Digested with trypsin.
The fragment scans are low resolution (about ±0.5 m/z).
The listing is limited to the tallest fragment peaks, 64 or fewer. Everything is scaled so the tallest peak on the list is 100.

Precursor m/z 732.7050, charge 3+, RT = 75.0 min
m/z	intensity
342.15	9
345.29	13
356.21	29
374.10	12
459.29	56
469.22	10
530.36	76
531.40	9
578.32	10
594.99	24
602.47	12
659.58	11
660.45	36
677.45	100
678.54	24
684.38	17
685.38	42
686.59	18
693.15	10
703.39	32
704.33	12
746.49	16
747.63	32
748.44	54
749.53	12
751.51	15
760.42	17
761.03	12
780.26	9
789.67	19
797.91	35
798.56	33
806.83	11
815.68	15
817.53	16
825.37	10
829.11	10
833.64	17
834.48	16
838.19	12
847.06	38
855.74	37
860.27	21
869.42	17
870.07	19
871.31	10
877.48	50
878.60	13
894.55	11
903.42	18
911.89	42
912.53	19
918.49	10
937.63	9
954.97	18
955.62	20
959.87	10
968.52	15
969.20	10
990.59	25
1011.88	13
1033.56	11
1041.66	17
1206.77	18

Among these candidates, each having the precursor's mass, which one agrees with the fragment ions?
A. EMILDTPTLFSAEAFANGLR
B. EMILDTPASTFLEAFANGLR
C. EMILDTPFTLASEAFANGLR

Best fit: B
b and y ions matched in the spectrum: 15 for A, 18 for B and 15 for C.

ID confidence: very high
Peak assignments:
| m/z | ion |
|---|---|
| 345.29 | y3 |
| 459.29 | y4 |
| 530.36 | y5 |
| 677.45 | y6 |
| 748.44 | y7 |
| 877.48 | y8 |
| 990.59 | y9 |
| 747.63 | y14++ |
| 797.91 | y15++ |
| 855.74 | y16++ |
| 911.89 | y17++ |
| 968.52 | y18++ |
| 602.47 | b5 |
| 703.39 | b6 |
| 660.45 | b12++ |
| 760.42 | b14++ |
| 869.42 | b16++ |
| 954.97 | b18++ |
| 1011.88 | b19++ |
| 356.21 | b3-H2O |
| 685.38 | b6-H2O |
| 594.99 | b11-H2O++ |
| 751.51 | b14-H2O++ |
| 531.40 | y5 M+1 |
| 678.54 | y6 M+1 |
| 704.33 | b6 M+1 |
| 749.53 | y7 M+1 |
| 878.60 | y8 M+1 |